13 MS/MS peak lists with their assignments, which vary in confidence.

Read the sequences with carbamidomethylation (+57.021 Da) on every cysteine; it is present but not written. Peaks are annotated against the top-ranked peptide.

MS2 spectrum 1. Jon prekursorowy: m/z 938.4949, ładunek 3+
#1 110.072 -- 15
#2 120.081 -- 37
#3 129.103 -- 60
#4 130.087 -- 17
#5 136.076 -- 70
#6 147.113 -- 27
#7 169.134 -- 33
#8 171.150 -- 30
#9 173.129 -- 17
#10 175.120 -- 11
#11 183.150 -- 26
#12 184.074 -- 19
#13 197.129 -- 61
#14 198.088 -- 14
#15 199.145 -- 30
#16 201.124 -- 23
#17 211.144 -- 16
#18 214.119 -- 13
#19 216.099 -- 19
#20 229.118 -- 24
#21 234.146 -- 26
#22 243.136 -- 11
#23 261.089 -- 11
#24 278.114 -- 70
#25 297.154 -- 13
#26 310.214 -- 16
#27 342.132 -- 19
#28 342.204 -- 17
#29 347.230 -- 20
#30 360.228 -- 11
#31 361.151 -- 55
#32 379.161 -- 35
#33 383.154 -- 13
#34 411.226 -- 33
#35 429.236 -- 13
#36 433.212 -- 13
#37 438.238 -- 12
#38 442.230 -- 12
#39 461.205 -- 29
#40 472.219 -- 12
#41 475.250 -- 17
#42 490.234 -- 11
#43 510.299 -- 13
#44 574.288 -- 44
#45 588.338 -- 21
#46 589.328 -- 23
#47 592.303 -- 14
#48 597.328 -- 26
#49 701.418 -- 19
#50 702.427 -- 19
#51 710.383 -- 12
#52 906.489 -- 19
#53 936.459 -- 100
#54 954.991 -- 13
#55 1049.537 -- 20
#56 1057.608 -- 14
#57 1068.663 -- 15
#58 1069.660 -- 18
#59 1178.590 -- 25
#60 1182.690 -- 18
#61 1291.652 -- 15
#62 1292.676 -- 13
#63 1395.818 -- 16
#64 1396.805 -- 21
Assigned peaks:
- 175.120: y1
- 936.459: y8
- 1049.537: y9
- 1178.590: y10
- 1291.652: y11
- 197.129: b2
- 310.214: b3
- 710.383: b7
- 906.489: b9
- 169.134: a2
- 342.132: internal PED
- 120.081: imm F
- 136.076: imm Y
Possible sequences: {"VPLPDSTPVPEDFKIEIPSYPYGPR": 0.90}

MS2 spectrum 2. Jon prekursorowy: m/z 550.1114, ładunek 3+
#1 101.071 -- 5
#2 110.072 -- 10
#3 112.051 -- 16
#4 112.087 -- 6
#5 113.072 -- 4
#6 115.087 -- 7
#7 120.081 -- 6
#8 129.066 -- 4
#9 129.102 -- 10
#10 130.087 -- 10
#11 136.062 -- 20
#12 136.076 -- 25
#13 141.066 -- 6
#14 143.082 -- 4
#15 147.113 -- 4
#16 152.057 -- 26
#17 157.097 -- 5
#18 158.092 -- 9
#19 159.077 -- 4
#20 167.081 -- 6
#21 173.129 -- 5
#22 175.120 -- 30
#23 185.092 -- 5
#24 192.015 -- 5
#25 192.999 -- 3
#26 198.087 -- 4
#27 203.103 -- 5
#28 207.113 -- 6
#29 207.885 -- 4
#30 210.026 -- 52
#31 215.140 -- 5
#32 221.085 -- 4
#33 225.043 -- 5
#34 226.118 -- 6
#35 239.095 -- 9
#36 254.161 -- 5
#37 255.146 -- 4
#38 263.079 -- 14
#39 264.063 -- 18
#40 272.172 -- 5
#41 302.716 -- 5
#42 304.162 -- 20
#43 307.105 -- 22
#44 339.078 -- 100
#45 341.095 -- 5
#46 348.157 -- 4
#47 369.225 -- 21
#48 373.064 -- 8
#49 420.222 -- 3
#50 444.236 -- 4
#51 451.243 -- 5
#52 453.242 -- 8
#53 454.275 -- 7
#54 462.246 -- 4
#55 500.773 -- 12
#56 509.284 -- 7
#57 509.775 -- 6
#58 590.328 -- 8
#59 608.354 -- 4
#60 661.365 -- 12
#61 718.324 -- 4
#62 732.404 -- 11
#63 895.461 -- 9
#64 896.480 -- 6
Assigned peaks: no ion series assigned
Possible sequences: unknown

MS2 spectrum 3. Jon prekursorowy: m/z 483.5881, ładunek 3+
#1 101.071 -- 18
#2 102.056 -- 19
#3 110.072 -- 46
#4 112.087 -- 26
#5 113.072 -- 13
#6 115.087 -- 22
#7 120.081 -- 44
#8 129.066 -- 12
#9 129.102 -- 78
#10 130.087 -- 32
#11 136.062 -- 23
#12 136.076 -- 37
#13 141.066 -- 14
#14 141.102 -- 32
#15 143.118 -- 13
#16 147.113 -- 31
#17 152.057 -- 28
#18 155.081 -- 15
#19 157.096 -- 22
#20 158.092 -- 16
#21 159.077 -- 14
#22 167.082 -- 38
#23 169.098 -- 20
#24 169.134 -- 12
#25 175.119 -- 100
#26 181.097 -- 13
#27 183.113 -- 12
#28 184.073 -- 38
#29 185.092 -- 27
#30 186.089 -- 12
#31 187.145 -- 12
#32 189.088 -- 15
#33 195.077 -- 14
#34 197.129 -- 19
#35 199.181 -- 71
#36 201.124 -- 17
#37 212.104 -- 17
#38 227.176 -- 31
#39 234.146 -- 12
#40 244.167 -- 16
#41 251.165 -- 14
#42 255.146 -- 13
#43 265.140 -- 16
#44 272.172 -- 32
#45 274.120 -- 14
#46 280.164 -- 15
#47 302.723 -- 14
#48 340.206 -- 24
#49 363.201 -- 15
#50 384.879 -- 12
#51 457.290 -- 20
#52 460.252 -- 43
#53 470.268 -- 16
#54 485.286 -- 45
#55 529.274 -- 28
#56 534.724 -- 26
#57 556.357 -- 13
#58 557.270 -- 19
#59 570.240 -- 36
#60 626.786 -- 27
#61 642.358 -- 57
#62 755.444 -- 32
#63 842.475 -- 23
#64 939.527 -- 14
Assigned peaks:
- 175.119: y1
- 363.201: y3
- 460.252: y4
- 227.176: b2
- 158.092: y1-NH3
- 529.274: y5-H3PO4
- 265.140: y5-H3PO4 2+
- 642.358: y6-H3PO4
- 755.444: y7-H3PO4
- 842.475: y8-H3PO4
- 939.527: y9-H3PO4
- 470.268: y9-H3PO4 2+
- 199.181: a2
- 112.087: imm R-NH3
Possible sequences: {"IIANPSLLS[+79.9663]PTSR": 0.90}

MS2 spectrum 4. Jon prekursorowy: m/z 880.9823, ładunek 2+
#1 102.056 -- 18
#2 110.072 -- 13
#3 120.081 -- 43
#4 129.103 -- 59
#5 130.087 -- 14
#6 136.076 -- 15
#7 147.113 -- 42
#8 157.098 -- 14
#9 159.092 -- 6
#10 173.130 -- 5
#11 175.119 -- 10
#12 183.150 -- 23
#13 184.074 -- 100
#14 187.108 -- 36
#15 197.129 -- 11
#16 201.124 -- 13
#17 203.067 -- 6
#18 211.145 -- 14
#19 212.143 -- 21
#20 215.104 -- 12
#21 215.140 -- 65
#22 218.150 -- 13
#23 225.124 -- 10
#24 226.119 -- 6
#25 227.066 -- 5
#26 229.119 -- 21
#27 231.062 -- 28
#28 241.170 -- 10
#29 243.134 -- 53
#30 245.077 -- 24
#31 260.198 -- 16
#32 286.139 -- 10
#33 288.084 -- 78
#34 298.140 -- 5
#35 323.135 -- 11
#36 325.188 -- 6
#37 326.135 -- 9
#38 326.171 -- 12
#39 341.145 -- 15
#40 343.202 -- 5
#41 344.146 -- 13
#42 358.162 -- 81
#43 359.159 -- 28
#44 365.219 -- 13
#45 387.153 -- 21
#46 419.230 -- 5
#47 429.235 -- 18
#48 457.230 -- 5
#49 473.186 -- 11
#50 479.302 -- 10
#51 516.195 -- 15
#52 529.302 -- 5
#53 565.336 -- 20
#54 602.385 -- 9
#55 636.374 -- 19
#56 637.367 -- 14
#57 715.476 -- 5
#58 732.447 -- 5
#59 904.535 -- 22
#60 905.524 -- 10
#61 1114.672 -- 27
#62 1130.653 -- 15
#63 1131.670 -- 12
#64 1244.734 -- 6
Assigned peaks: no ion series assigned
Possible sequences: unassigned

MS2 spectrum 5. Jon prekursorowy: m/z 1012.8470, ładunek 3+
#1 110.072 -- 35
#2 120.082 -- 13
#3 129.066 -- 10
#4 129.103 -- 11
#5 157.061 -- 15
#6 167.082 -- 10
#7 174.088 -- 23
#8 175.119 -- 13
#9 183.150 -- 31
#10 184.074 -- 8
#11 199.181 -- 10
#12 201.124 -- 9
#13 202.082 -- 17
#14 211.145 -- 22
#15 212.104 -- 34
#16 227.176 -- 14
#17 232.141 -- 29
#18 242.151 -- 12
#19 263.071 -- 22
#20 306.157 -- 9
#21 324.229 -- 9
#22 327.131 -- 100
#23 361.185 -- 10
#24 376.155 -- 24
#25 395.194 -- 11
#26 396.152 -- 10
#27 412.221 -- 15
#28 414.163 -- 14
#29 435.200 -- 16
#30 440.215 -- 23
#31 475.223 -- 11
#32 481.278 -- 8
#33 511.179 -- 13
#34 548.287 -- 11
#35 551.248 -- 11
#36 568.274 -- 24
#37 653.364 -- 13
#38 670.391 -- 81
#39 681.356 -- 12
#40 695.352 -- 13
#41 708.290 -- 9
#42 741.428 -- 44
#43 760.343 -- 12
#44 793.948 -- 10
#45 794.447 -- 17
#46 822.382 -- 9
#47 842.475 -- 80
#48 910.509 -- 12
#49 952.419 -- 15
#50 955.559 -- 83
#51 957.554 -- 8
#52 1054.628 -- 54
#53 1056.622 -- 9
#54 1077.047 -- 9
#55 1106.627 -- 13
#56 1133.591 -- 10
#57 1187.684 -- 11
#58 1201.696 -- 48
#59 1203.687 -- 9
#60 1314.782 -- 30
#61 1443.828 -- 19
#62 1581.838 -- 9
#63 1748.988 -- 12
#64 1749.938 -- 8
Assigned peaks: no ion series assigned
Possible sequences: unidentified

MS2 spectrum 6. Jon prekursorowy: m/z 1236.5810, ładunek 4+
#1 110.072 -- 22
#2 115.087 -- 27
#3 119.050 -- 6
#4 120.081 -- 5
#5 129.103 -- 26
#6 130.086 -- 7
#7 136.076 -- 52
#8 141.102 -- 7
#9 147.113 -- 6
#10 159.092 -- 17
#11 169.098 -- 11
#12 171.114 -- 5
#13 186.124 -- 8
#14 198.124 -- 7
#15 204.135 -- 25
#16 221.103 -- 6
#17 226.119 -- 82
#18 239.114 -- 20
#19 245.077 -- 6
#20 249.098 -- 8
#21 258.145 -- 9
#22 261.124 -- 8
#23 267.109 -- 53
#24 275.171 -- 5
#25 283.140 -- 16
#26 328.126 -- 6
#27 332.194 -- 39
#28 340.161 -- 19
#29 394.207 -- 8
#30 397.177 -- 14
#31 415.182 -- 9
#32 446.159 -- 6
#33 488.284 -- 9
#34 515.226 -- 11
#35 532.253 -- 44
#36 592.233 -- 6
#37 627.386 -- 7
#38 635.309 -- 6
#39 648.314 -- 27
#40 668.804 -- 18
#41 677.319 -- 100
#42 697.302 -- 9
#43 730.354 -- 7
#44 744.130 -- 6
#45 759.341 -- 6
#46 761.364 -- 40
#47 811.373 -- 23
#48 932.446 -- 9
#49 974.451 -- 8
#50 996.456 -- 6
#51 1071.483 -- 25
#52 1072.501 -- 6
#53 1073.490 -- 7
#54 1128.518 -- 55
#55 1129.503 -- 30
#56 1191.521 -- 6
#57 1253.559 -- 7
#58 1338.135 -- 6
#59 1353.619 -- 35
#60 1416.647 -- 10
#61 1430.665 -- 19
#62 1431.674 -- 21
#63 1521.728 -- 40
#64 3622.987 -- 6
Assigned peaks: no ion series assigned
Possible sequences: not identified

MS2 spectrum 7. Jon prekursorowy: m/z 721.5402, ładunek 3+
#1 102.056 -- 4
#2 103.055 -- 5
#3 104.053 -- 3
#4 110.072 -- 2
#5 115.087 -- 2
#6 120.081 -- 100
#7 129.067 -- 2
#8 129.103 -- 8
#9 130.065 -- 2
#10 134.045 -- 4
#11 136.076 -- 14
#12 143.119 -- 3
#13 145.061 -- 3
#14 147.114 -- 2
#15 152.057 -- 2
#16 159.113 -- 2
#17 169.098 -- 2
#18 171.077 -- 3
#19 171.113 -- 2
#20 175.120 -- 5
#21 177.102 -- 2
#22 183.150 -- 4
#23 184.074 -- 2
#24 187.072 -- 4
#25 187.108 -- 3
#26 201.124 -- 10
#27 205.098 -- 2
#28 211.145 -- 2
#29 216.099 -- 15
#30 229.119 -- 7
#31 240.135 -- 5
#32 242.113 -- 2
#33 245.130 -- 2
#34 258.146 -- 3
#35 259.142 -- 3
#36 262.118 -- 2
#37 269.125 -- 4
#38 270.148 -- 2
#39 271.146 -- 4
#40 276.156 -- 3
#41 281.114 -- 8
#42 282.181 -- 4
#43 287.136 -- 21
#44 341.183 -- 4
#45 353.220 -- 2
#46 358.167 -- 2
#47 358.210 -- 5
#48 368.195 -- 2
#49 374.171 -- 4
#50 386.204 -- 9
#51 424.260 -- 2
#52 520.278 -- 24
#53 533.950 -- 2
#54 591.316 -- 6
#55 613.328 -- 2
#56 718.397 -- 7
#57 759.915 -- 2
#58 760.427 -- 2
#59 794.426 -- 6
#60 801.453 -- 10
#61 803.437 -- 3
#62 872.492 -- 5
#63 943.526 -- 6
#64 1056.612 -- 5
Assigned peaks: no ion series assigned
Possible sequences: unassigned

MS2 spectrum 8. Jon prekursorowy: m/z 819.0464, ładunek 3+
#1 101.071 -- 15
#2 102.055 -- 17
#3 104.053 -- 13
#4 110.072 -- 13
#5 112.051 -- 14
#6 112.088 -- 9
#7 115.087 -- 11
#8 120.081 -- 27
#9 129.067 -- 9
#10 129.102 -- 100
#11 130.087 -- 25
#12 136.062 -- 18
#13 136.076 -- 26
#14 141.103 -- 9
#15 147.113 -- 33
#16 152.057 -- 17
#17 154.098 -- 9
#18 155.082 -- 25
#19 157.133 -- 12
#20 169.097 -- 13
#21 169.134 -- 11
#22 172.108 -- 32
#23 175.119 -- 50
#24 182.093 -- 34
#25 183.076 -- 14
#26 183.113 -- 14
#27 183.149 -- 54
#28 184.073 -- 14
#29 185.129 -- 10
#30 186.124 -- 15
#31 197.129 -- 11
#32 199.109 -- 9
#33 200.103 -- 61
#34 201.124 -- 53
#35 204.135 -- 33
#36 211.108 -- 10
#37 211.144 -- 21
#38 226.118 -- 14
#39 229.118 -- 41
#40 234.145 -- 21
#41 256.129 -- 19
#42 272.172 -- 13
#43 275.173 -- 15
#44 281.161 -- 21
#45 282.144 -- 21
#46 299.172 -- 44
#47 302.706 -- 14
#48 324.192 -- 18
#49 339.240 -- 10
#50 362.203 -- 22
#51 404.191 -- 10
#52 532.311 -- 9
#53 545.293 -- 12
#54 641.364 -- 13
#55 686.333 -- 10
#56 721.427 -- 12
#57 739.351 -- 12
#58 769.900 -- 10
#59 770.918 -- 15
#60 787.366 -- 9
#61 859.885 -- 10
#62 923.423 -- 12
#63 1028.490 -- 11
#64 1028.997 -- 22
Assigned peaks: no ion series assigned
Possible sequences: not identified

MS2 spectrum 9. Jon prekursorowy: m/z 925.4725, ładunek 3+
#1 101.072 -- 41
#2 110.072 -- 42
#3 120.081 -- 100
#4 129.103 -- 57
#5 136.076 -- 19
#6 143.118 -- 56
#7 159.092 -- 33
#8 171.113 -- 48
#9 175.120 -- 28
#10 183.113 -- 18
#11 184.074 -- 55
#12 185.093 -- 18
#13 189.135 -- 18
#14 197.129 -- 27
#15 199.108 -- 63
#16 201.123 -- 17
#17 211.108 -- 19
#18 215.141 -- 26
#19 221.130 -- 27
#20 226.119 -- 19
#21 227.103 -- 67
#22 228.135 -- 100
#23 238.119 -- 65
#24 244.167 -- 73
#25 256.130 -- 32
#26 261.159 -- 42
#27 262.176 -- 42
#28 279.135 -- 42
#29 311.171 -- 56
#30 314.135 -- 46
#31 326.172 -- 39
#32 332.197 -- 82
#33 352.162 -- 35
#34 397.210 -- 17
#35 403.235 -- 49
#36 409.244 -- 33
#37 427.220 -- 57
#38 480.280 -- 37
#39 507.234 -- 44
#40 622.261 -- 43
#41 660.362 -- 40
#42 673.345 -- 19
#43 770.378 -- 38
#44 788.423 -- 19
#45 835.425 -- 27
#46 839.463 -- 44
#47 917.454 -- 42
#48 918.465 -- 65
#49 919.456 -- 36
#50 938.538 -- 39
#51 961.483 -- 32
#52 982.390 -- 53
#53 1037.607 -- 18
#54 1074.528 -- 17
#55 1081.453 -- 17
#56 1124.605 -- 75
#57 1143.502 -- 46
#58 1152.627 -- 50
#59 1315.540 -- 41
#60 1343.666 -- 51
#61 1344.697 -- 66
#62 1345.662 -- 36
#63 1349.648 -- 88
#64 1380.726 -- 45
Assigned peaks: no ion series assigned
Possible sequences: none found

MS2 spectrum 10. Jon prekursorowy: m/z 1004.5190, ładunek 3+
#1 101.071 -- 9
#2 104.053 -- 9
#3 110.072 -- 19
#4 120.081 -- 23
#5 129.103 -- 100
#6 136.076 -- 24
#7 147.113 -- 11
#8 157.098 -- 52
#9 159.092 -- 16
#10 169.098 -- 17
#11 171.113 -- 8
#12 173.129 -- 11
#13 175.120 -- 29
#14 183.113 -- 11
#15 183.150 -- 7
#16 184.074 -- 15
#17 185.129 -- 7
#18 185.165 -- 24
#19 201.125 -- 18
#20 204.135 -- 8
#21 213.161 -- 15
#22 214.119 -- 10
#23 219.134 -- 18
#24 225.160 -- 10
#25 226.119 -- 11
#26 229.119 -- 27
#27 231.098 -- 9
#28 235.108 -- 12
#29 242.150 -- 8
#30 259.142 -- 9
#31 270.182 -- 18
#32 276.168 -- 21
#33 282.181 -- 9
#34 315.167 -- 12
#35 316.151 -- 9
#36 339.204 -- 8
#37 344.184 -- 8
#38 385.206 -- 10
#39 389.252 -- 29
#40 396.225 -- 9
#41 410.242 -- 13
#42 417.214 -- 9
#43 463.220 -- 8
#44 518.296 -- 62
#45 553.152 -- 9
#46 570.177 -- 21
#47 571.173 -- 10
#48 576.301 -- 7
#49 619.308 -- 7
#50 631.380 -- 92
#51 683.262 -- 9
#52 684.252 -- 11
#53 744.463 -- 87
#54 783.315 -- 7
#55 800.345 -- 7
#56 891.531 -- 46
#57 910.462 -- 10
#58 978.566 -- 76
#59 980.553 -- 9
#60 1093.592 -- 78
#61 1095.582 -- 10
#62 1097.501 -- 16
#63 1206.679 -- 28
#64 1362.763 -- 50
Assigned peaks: no ion series assigned
Possible sequences: unidentified

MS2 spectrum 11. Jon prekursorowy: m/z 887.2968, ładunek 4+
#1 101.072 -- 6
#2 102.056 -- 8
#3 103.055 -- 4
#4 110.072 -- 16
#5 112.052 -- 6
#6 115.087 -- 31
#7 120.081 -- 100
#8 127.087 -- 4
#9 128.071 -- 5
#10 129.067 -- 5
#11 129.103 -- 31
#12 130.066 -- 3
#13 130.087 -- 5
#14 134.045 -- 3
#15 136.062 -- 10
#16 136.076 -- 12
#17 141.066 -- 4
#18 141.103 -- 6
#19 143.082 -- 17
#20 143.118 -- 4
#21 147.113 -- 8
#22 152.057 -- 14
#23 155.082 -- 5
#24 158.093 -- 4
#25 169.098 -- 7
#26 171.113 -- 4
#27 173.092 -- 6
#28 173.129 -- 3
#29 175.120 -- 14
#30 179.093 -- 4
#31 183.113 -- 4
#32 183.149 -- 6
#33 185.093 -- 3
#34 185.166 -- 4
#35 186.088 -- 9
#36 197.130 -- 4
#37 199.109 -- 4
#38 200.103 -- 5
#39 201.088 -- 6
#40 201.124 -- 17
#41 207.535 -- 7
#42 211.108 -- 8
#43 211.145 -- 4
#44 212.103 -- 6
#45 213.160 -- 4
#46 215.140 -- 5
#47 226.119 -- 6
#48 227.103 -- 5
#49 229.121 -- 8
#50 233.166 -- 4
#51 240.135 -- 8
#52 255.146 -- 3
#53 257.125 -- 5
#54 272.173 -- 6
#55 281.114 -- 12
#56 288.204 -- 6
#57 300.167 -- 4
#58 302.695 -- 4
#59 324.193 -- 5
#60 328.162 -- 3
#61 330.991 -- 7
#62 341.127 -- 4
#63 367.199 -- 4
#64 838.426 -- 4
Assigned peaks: no ion series assigned
Possible sequences: unidentified

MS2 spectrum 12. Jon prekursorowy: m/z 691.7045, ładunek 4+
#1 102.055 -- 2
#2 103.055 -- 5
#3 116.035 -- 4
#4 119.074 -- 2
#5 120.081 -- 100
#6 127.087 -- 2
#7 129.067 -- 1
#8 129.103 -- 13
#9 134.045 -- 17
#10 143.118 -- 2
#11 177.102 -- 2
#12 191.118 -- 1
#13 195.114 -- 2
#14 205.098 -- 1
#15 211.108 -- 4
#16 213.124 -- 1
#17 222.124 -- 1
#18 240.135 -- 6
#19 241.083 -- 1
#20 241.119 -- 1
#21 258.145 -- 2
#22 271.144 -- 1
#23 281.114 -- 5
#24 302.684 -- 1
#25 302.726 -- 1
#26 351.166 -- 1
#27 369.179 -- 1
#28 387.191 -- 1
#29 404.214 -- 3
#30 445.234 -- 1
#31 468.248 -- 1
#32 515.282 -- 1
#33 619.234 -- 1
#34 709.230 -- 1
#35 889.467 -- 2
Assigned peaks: no ion series assigned
Possible sequences: unassigned

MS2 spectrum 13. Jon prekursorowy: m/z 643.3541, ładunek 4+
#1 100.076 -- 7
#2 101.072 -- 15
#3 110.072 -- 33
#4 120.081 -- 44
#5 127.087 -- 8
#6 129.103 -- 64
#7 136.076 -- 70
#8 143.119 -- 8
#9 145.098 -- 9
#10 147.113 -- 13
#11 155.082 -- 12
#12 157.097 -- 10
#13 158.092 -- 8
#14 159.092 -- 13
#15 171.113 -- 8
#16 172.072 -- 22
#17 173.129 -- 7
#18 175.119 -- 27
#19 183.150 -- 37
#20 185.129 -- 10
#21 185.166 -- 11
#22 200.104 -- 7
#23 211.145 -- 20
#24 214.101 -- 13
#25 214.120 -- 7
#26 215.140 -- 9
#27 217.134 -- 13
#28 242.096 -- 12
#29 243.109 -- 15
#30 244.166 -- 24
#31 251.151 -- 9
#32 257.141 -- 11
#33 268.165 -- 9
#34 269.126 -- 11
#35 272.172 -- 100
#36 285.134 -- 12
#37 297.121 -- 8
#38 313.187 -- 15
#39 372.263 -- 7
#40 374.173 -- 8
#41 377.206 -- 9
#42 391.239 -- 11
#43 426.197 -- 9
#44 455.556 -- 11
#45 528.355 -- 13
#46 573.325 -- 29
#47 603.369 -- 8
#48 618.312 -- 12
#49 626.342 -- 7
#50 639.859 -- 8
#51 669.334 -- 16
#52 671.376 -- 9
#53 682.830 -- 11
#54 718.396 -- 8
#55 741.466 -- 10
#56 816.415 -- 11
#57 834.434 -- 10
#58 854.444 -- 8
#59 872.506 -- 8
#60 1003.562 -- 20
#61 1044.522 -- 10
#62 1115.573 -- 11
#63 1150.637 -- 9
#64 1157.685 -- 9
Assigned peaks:
- 147.113: y1
- 639.859: y11 2+
- 185.129: b2
- 313.187: b3
- 1150.637: b11
- 129.103: y1-H2O
- 101.072: imm Q
- 110.072: imm H
- 136.076: imm Y
Possible sequences: {"LAQLLPLASDQAAPHLTHIGYGRK": 0.35}

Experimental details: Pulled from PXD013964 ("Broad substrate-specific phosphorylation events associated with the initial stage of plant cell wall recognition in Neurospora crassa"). Source organism: Neurospora crassa. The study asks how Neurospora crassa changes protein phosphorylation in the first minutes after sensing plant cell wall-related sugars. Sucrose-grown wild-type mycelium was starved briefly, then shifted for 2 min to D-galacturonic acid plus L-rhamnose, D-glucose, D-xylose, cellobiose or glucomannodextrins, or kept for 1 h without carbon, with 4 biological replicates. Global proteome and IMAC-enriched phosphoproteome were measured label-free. Protease used: trypsin. What were the spectra measured on? Q Exactive.